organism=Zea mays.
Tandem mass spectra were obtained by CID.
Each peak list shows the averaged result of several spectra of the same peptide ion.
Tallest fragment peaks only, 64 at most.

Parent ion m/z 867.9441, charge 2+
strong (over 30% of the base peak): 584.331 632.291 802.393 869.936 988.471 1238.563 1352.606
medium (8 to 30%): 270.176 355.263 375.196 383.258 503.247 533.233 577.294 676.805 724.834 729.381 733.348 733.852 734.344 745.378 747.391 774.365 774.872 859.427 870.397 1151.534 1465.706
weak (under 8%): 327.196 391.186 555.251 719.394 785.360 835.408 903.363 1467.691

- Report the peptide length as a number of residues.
  The peptide has 15 residues.

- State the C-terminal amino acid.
  Lysine (K).

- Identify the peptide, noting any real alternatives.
  AVVINSYWGIEQNNK
Match confidence: high, 99%

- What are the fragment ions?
  y3 = 375.20 | y4 = 503.25 | y5 = 632.29 | y6 = 745.38 | y7 = 802.39 | y8 = 988.47 | y9 = 1151.53 | y10 = 1238.56 | y11 = 1352.61 | y11++ = 676.81 | y12++ = 733.35 | b3 = 270.18 | b4 = 383.26 | b6 = 584.33 | b7 = 747.39 | y7-NH3 = 785.36 | y12-NH3++ = 724.83 | y13-NH3++ = 774.37 | b7-H2O = 729.38 | a4 = 355.26 | a7 = 719.39 | parent-NH3++ = 859.43 | int(VIN) = 327.20 | y12++ M+1 = 733.85 | y12++ M+2 = 734.34 | y13-NH3++ M+1 = 774.87